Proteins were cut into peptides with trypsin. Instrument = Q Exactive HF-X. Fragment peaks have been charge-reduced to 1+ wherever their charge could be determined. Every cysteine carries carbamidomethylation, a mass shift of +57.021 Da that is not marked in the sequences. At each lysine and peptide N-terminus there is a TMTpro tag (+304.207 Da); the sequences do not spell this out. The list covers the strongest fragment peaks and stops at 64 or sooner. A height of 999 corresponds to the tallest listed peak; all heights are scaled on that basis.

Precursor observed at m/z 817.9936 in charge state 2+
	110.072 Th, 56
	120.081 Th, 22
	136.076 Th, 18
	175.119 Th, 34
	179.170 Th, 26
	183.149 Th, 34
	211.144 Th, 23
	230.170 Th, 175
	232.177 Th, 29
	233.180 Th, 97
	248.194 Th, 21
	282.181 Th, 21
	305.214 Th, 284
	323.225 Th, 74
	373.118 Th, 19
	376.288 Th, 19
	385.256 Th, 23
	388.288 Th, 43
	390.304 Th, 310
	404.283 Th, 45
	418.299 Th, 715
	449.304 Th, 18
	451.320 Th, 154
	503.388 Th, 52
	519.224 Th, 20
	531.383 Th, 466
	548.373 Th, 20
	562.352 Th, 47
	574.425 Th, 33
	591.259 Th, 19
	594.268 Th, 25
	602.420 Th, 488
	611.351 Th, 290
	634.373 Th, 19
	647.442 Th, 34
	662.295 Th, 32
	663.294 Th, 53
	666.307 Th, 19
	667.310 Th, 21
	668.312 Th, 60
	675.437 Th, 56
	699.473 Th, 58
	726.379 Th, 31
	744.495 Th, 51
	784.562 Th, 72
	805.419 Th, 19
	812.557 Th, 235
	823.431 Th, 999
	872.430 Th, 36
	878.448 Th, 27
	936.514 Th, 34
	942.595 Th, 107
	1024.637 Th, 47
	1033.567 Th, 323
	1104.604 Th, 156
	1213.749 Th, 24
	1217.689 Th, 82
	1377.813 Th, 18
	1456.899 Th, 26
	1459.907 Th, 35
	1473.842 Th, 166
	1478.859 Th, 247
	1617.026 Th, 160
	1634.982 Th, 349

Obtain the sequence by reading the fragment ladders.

With m/z 817.9936 and charge 2+, the precursor has a neutral mass of 1633.973 Da.

y ladder, starting at 19.018 for water plus a proton, read from the C-terminus:
y1 451.320: +432.302 = K(+304.21)
y2 611.351: +160.031 = C(+57.02)
y3 726.379: +115.028 = D
y4 823.431: +97.052 = P
y5 936.514: +113.083 = L/I
y6 1033.567: +97.053 = P
y7 1104.604: +71.037 = A
y8 1217.689: +113.085 = L/I
Spacing between the final y ion and MH+: 417.29 = L/I with the terminal +304.21

b series from the N-terminal end, starting value H+ (1.007):
b1 418.299: +417.292 = L/I with the terminal +304.21
b2 531.383: +113.084 = L/I
b3 602.420: +71.037 = A
b4 699.473: +97.053 = P
b5 812.557: +113.084 = L/I
b7 1024.637: +212.080 = possibly D + P
Gap between the last b ion and the whole peptide (MH+, less water): 592.33 = possibly C(+57.02) + K(+304.21)

The spectrum matches IIAPIPDCK, whose calculated mass is 1633.972 Da. The mass differences alone cannot distinguish L from I.

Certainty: 99%
Ions assigned: 183.149 int PI-CO, 211.144 int PI, 282.181 int IAP, 305.214 whole tag, 373.118 int PDC, 390.304 a1, 418.299 b1, 451.320 y1, 503.388 a2, 531.383 b2, 574.425 a3, 602.420 b3, 611.351 y2, 699.473 b4, 726.379 y3, 784.562 a5, 805.419 y4-H2O, 812.557 b5, 823.431 y4, 936.514 y5, 1024.637 b7, 1033.567 y6, 1104.604 y7, 1217.689 y8, 1634.982 p